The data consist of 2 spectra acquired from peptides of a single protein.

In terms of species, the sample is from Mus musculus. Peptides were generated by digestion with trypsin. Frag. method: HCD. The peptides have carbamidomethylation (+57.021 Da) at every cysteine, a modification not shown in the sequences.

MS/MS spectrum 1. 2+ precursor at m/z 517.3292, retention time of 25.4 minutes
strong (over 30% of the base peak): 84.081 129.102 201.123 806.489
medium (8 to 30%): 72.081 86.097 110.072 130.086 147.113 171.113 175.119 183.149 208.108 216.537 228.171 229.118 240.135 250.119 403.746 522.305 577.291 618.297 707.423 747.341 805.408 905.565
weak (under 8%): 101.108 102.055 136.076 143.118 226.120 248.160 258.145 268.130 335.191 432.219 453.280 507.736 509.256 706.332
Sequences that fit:
1. KVVGKFSIR | firm
What each peak is:
84.081 → immonium K-NH3
806.489 → y7
175.119 → y1
707.423 → y6
86.097 → immonium L/I
403.746 → y7++
905.565 → y8
522.305 → y4
72.081 → immonium V
228.171 → b2
101.108 → a1
453.280 → y8++

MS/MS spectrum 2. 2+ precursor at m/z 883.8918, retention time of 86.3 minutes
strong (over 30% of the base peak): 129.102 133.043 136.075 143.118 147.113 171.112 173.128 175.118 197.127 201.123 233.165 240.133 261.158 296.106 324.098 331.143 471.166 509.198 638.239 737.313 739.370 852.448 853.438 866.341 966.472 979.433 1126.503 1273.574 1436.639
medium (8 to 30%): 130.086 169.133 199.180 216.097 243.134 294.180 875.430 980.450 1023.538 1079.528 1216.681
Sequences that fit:
1. GICYFFIEVECSDK | firm
What each peak is:
1126.503 → y9
133.043 → immonium C(cam)
129.102 → y1-H2O
1273.574 → y10
136.075 → immonium Y
331.143 → b3
147.113 → y1
866.341 → y7
979.433 → y8
296.106 → int(CY-CO)
737.313 → y6
143.118 → a2
509.198 → y4
471.166 → int(CYF)
638.239 → y5
1436.639 → y11
261.158 → int(FI)
171.112 → b2
233.165 → int(FI-CO)
324.098 → int(CY)
130.086 → y1-NH3
243.134 → int(IE)

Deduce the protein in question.
Cytosolic non-specific dipeptidase (Cndp2, Q9D1A2).

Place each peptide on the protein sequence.
GICYFFIEVECSDK (212-225), KVVGKFSIR (335-343).

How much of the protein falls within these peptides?
In residues: 23 of 475, or 5%.